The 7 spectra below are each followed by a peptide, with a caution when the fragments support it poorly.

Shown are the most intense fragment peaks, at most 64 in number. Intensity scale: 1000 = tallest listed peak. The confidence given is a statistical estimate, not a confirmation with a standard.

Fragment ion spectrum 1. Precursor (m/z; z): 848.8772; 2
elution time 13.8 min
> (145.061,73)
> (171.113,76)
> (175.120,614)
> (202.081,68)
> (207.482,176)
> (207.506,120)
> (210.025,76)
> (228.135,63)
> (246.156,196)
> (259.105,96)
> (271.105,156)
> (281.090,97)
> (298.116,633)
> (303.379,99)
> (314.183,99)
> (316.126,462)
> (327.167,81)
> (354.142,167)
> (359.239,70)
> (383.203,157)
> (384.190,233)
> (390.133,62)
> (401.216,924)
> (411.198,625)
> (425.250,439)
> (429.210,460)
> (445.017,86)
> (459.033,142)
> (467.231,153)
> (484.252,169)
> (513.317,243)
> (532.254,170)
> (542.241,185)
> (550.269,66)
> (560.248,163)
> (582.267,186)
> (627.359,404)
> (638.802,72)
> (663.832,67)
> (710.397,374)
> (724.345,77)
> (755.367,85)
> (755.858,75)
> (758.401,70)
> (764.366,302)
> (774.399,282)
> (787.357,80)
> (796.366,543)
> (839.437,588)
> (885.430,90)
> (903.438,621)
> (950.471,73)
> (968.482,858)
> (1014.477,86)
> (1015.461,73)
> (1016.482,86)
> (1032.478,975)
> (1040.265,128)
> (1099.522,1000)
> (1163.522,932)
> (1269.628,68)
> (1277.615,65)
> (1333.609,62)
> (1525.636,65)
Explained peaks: none made
Interpretation: unassigned

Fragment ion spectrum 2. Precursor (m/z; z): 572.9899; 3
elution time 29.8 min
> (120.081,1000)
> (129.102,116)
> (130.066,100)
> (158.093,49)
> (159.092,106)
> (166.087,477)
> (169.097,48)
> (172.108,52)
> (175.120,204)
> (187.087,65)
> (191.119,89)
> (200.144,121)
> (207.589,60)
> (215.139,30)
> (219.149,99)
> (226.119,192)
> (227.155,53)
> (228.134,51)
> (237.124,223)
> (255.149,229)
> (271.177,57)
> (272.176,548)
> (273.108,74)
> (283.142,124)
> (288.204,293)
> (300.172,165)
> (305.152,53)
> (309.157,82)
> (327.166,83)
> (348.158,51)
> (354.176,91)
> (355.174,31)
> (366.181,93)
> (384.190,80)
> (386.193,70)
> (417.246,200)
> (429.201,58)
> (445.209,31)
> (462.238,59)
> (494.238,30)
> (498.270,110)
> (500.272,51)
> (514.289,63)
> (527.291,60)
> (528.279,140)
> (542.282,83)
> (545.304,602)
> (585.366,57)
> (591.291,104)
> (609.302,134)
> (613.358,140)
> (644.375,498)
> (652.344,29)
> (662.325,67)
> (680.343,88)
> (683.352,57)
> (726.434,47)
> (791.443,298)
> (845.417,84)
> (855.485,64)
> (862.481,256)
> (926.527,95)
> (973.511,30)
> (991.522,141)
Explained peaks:
175.120  y1
288.204  y2
417.246  y3
545.304  y4
644.375  y5
791.443  y6
862.481  y7
991.522  y8
500.272  b4
613.358  b5
855.485  b7
926.527  b8
158.093  y1-17
271.177  y2-17
527.291  y4-18
528.279  y4-17
973.511  y8-18
585.366  a5
228.134  internal VQ
273.108  internal E[+14.0157]E
348.158  internal EAF
386.193  internal E[+14.0157]EI
514.289  internal KE[+14.0157]EI
120.081  imm. F
Interpretation: VKE[+14.0157]EIIEAFVQELR
Chance of being right: 0.40
Runners-up: VKEE[+14.0157]IIEAFVQELR - 0.40; VK[+14.0157]EEIIEAFVQELR - 0.10
The fragments leave the site open.

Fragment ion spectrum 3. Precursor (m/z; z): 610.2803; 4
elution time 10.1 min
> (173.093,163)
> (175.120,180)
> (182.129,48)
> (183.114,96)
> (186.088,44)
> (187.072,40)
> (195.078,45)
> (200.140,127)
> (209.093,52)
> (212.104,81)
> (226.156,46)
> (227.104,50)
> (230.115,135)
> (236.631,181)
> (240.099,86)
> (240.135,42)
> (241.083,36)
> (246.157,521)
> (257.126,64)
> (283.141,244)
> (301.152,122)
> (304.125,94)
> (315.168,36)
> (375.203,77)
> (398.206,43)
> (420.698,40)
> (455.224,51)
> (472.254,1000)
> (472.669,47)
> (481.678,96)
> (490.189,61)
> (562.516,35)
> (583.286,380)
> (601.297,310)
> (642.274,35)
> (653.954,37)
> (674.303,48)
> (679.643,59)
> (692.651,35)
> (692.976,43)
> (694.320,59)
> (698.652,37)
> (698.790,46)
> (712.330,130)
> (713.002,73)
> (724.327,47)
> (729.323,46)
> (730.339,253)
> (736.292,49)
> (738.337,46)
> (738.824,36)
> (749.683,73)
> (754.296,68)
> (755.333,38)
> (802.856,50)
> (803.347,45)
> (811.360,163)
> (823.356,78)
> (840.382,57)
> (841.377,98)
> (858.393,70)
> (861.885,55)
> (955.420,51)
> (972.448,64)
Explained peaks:
175.120  y1
246.157  y2
375.203  y3
472.254  y4
236.631  y4^2
601.297  y5
730.339  y6
858.393  y7
972.448  y8
173.093  b2
301.152  b3
738.337  b7
755.333  b21^3
455.224  y4-17
583.286  y5-18
712.330  y6-18
840.382  y7-18
841.377  y7-17
420.698  y7-18^2
955.420  y8-17
283.141  b3-18
186.088  internal AN
209.093  internal EP-18
212.104  internal TQ-18
226.156  internal PK
227.104  internal EP
230.115  internal TQ
Interpretation: ATQVGEKTPKDESANQEEPEAR with an aluminium ion in place of three protons (+23.958 Da) (unlocalised)
Chance of being right: 0.90
Runners-up: -

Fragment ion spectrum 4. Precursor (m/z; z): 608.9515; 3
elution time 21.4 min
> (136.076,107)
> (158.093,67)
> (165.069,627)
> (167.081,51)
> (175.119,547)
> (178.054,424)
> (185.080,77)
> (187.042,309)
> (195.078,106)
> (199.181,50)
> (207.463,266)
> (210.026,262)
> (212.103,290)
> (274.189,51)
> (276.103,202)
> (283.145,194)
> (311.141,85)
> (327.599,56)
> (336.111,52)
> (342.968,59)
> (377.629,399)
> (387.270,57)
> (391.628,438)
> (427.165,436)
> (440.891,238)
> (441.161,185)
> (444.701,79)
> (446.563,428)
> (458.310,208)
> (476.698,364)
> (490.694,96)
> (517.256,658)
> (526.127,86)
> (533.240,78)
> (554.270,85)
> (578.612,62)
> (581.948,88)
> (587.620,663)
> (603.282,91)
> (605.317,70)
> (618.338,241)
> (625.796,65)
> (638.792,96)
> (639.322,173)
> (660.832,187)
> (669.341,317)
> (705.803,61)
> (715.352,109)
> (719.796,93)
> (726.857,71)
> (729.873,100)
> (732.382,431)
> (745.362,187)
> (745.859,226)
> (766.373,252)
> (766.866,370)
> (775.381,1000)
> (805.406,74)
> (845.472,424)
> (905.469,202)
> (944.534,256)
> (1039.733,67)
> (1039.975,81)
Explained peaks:
175.119  y1
274.189  y2
387.270  y3
458.310  y4
618.338  y5
732.382  y6
845.472  y7
944.534  y8
726.857  y12^2
775.381  y13^2
517.256  y13^3
276.103  b2
526.127  b4
158.093  y1-17
715.352  y6-17
766.373  y13-18^2
766.866  y13-17^2
212.103  b2-64
587.620  precursor-64^3
603.282  precursor-17^3
Interpretation: M[+15.9949]QPDQQVVINC[+57.0215]AIVR plus a calcium ion in place of two protons (+37.947 Da), site not determined
Chance of being right: 0.90
Runners-up: -

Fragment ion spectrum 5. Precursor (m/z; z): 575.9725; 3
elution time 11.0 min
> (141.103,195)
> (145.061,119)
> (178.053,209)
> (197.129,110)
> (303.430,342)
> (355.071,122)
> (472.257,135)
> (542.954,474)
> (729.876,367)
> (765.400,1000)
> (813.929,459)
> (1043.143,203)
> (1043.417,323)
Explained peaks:
729.876  y11^2
765.400  y12^2
813.929  y13^2
197.129  b2
Interpretation: VPAQSE[+57.0215]SVRRPWEK
Chance of being right: 0.15
Runners-up: VPAQSESVRRPWE[+57.0215]K - 0.15
The fragments leave the site open.

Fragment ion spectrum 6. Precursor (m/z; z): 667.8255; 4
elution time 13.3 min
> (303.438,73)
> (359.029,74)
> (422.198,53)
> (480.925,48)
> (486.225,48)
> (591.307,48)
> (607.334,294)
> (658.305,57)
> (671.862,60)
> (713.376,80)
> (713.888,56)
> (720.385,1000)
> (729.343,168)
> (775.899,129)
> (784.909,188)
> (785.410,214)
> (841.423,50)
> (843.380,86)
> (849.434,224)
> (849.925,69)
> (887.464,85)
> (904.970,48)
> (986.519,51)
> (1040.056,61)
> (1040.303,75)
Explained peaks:
591.307  y5
887.464  y8
986.519  y9
607.334  y11^2
671.862  y12^2
720.385  y13^2
784.909  y14^2
849.434  y15^2
658.305  b6
729.343  b7
843.380  b8
422.198  b8^2
486.225  b9^2
775.899  y14-18^2
785.410  y14^2 13C
Interpretation: TPKDESANQEEPEARVPAQSE[+14.0157]SVR
Chance of being right: 0.35
Runners-up: -

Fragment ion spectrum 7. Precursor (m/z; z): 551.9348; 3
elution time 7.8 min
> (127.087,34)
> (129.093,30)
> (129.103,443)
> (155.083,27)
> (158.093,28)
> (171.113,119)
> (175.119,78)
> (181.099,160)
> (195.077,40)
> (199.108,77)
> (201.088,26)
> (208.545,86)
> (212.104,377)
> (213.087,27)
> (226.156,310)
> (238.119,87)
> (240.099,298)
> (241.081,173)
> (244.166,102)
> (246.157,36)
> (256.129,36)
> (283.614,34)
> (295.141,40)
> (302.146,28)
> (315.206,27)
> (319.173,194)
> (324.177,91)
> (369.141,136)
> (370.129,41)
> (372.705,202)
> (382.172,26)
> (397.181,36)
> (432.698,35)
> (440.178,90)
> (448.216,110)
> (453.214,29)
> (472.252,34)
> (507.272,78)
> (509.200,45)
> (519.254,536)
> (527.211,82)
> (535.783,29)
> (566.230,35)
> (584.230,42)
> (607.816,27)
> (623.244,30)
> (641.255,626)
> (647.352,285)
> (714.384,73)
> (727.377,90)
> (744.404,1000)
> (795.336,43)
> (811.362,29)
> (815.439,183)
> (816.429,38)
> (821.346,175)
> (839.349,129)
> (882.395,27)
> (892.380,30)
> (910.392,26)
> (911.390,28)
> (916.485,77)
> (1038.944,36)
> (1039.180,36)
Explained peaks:
175.119  y1
319.173  y3
448.216  y4
519.254  y5
647.352  y6
324.177  y6^2
744.404  y7
372.705  y7^2
815.439  y8
916.485  y9
507.272  y10^2
535.783  y11^2
607.816  y13^2
369.141  b3
440.178  b4
527.211  b5
584.230  b6
641.255  b7
839.349  b9
910.392  b10
158.093  y1-17
302.146  y3-17
727.377  y7-17
240.099  b2-18
241.081  b2-17
509.200  b5-18
623.244  b7-18
821.346  b9-18
892.380  b10-18
811.362  a9
882.395  a10
127.087  internal GP-28
155.083  internal GP
171.113  internal PT-28
181.099  internal PT-18
199.108  internal PT
201.088  internal AE
212.104  internal GGP
226.156  internal PK
238.119  internal GPT-18
256.129  internal GPT
911.390  b10 13C
Interpretation: QEE[-18.0106]ASGGPTAPKAESGR
Chance of being right: 0.50
Runners-up: QEEAS[-18.0106]GGPTAPKAESGR - 0.30; QE[-18.0106]EASGGPTAPKAESGR - 0.05
The fragments leave the site open.

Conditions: The sample was sourced from Homo sapiens. The study maps ubiquitination sites on the actin polymerase VASP. Myc-tagged human VASP was expressed in HEK293 cells treated with the proteasome inhibitor MG-132, immunoprecipitated, gel-purified and digested with ArgC or trypsin to identify ubiquitinated lysines. Conditions of this sample: strain: HEK293; material: immunoprecipitated Myc-VASP gel band; genotype: overexpression of Myc-tagged human VASP; treatment: MG-132; dose: 10 µM; time: 1 h; extract: Myc immunoprecipitation. Proteins were digested with trypsin. Instrument: Q Exactive HF (fragmentation by HCD).